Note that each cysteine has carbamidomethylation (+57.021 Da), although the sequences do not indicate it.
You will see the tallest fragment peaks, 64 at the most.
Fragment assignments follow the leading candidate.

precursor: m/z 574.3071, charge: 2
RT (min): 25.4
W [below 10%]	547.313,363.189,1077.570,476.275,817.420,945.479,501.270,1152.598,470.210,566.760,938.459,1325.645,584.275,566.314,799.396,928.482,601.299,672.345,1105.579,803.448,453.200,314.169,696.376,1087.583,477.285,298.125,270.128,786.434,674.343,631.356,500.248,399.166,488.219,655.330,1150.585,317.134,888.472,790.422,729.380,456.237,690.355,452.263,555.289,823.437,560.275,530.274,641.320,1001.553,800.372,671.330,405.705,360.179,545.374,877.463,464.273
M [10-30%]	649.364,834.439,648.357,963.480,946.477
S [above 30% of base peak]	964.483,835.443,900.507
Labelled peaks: 363.19: y3 +SQ[Deamidated]K, 476.28: y4 +I, 547.31: y5 +A, 648.36: y6 +T, 834.44: y7 +W, 963.48: y8 +E, 314.17: b3 +AIE, 500.25: b4 +W, 601.30: b5 +T, 672.35: b6 +A, 530.27: y5-NH3, 817.42: y7-NH3, 945.48: y8-H2O, 488.22: int. EWTA
Suggested sequence: AIEWTAISQ[Deamidated]K, 98%
Mods: deamidation on Q9 | Calculated mass: 1146.5921 Da | Mass error: +6.6 ppm | Bond coverage: 6 of 9 | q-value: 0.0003 | Protein: ATP synthase subunit d (AM587_10013857, A0A0W8C9J6) | Protein's organism: Phytophthora nicotianae | Neutral mass: 1146.600 Da | Residues whose order the peaks leave open: A1-I2, S8-K10

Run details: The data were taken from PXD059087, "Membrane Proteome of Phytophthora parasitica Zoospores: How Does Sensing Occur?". The sample originates from Phytophthora nicotianae. Experimental condition: material: zoospore flagella membrane fraction; time: zoospore stage; medium: V8 liquid medium, then 2% water agar for 7 days, zoospores released in water; extract: membrane-enriched (Mem-PER), SDS-PAGE gel band in-gel tryptic digest. Digestion: trypsin. Spectrometer: timsTOF Pro.